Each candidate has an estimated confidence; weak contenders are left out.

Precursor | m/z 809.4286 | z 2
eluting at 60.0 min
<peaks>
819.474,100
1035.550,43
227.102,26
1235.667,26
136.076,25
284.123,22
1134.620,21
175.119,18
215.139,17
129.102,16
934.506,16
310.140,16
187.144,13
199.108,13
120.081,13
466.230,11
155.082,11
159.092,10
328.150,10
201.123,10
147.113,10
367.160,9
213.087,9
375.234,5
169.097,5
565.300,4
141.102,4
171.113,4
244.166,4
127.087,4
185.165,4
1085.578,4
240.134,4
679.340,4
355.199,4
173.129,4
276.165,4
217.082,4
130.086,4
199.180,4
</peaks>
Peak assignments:
| m/z | ion |
|---|---|
| 175.119 | y(1) |
| 276.165 | y(2) |
| 375.234 | y(3) |
| 819.474 | y(7) |
| 934.506 | y(8) |
| 1035.550 | y(9) |
| 1134.620 | y(10) |
| 1235.667 | y(11) |
| 466.230 | b(5)-H2O |
| 565.300 | b(6)-H2O |
| 129.102 | a(2) |
| 127.087 | internal GP-CO |
| 141.102 | internal PA-CO |
| 155.082 | internal GP |
| 169.097 | internal PA |
| 173.129 | internal TV-CO |
| 199.108 | internal PE-CO |
| 201.123 | internal TV |
| 213.087 | internal DP |
| 217.082 | internal TD |
| 227.102 | internal PE |
| 284.123 | internal GPE |
| 310.140 | internal PET-H2O |
| 328.150 | internal PET |
| 136.076 | Imm-Y |
Suggested sequence: VGPETVTDPAYIVTR (prob. 99%)
Monoisotopic mass: 1616.8410 Da
Error: +1.0 ppm
Source protein: U3 small nucleolar ribonucleoprotein protein IMP3 (PANT1444_LOCUS9289, A0A7S0HJQ0)
Organism: Phaeocystis antarctica
Measured neutral mass: 1616.843 Da
Order not fixed by the main ion series: V1-E4, P9-I12

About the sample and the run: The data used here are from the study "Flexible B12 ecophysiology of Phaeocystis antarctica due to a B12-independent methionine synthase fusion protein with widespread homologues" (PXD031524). The sample material stems from Phaeocystis antarctica. Proteins were subjected to digestion with trypsin. The instrument used was Q Exactive.